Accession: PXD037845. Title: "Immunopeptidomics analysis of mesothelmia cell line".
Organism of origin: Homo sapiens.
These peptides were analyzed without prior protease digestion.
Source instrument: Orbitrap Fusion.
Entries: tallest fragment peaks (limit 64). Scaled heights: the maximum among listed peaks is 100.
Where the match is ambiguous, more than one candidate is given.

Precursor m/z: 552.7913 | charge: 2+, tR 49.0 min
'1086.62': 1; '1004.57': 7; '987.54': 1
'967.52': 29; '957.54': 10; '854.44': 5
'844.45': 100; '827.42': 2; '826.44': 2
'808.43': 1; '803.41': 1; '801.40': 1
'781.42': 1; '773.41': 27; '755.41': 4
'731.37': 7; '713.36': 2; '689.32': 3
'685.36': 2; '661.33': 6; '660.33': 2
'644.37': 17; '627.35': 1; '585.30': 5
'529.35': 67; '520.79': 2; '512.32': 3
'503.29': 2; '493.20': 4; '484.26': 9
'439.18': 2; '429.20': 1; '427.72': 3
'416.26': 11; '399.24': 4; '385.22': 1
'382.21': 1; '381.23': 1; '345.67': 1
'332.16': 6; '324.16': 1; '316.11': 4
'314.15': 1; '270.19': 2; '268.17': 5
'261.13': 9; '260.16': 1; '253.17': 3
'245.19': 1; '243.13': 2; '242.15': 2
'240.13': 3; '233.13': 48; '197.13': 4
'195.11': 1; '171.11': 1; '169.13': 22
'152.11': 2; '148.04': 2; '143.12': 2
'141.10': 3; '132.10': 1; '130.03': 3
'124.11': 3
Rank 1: M[Oxidation]IAEDIRQL
P(correct): 99%
Molecular formula: C46H81N13O16S; Precursor mass error: +3.2 ppm; Matched intensity: 70%; Cleavages seen: 8 of 8; From protein: Periplakin (PPL, O60437); Species: Homo sapiens; Stretches of unproven order: none
Annotated peaks:
y(1)+: 132.10
b(2)-CH4SO+: 197.13
a(2)+: 233.13
y(2)-H2O+: 242.15
y(2)-NH3+: 243.13
y(2)+: 260.16
b(2)+: 261.13
b(3)-CH4SO+: 268.17
internal-IR: 270.19
b(3)-H2O+: 314.15
internal-AED: 316.11
b(3)+: 332.16
internal-DIR: 385.22
y(3)-NH3+: 399.24
y(3)+: 416.26
internal-IAED: 429.20
y(4)-NH3+: 512.32
precursor-CH4SO++: 520.79
y(4)+: 529.35
y(5)-NH3+: 627.35
y(5)+: 644.37
y(6)-H2O+: 755.41
y(6)+: 773.41
b(7)-CH4SO+: 781.42
y(7)-H2O+: 826.44
y(7)+: 844.45
y(8)+: 957.54